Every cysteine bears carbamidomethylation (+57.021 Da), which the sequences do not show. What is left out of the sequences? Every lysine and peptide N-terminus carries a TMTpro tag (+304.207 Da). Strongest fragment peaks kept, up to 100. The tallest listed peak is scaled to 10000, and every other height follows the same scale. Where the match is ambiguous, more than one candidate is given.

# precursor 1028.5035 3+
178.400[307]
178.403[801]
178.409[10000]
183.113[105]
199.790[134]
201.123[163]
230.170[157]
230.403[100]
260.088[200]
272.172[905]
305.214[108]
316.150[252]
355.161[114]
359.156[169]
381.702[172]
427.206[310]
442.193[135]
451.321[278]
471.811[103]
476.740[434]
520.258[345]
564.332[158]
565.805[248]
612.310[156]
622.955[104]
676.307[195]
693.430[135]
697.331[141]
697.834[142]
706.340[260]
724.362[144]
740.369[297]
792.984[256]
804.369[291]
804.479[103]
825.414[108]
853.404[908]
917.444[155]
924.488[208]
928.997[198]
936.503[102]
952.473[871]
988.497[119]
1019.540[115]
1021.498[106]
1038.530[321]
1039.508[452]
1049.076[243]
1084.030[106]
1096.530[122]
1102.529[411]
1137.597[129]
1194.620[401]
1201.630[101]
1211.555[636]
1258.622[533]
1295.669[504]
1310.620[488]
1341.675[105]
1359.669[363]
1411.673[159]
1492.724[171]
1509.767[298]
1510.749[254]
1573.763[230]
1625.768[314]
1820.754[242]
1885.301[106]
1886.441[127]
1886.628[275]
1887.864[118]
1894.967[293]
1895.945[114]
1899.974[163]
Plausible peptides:
1. TSACEVSGDVTVDVTGVNALQGM(ox)AEPR	0.99
Formula: C120[13C]7H212N34[15N]2O48S2 | Monoisotopic mass: 3082.4872 Da | Mass error: +0.5 ppm | Intensity explained: 39% | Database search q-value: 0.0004 | Taxon: Homo sapiens | Order not shown by the fragments: T1-A3, G16-V17, G22-E25, P26-R27
Peaks accounted for:
260.088: internal SGD
272.172: y2+
305.214: intact tag
316.150: internal EVS
359.156: internal VSGD
564.332: b3+
612.310: y6-CH4SO+
676.307: y6+
724.362: b4+
740.369: y7-CH4SO+
804.369: y7+
825.414: a5+
853.404: b5+
917.444: y8+
924.488: y9-CH4SO+
952.473: b6+
988.497: y9+
1021.498: b7-H2O+
1038.530: y10-CH4SO+
1039.508: b7+
1096.530: b8+
1102.529: y10+
1137.597: y11-CH4SO+
1194.620: y12-CH4SO+
1211.555: b9+
1258.622: y12+
1295.669: y13-CH4SO+
1310.620: b10+
1359.669: y13+
1411.673: b11+
1492.724: b12-H2O+
1509.767: y15-CH4SO+
1510.749: b12+
1573.763: y15+
1625.768: b13+

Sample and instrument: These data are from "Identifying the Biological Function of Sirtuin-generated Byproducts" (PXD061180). Species: Homo sapiens. Experimental condition: strain: HCT116; material: cell lysate; extract: soluble fraction after 48-58 °C heat gradient; multiplexed treatments: water control, O-acetyl-ADP-ribose, ADP-ribose, nicotinamide, NAD, AMP (1 mM each). The digestion used trypsin. Instrument = Orbitrap Fusion Lumos; fragmentation = HCD.